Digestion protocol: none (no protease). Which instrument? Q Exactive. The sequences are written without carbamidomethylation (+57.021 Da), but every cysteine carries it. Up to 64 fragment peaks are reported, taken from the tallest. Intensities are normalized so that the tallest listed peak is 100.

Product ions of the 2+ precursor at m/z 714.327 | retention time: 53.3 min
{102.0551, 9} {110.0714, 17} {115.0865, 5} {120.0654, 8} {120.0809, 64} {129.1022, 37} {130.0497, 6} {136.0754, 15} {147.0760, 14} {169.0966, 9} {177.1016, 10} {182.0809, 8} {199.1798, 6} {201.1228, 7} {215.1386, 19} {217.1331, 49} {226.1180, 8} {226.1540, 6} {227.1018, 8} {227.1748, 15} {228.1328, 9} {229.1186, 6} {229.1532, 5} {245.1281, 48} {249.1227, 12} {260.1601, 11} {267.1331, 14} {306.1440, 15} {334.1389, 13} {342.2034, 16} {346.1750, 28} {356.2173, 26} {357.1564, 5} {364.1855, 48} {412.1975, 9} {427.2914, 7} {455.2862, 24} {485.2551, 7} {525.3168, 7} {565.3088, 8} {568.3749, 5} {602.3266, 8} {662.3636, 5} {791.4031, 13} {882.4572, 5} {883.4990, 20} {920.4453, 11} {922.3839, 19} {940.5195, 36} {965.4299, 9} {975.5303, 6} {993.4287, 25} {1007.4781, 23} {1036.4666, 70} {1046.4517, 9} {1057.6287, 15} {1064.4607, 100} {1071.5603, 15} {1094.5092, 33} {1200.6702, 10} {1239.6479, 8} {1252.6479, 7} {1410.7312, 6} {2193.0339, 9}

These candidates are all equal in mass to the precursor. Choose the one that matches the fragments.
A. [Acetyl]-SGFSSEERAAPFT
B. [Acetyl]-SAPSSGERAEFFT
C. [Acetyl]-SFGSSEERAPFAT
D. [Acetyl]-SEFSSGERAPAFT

Choose A, [Acetyl]-SGFSSEERAAPFT. Tally of matched b and y ions: 13 for A, 3 for B, 10 for C and 7 for D.

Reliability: 0.99
Matched peaks: 120.0654 y1; 267.1331 y2; 364.1855 y3; 662.3636 y6; 791.4031 y7; 920.4453 y8; 1007.4781 y9; 1094.5092 y10; 130.0497 b1; 334.1389 b3; 922.3839 b8; 993.4287 b9; 1064.4607 b10; 249.1227 y2-H2O; 346.1750 y3-H2O; 1046.4517 b10-H2O; 102.0551 a1; 306.1440 a3; 965.4299 a9; 1036.4666 a10; 169.0966 internal AP; 217.1331 internal PF-CO; 245.1281 internal PF; 120.0809 Imm-F